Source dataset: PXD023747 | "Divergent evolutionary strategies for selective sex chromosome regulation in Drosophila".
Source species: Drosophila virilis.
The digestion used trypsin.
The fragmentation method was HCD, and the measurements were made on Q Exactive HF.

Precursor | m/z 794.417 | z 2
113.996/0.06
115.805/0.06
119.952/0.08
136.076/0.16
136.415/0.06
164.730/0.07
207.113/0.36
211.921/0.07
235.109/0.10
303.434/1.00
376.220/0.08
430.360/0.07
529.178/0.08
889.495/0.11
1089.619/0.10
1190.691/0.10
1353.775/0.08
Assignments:
y4	376.220
y9	889.495
y11 +SI	1089.619
b2 +SF	235.109
a2	207.113
Y immonium	136.076
Plausible peptides:
1) SFYTSISEALLASAK: 90%
Molecular formula: C72H114N16O24; Bond coverage: 4 of 14; Precursor neutral mass: 1586.819 Da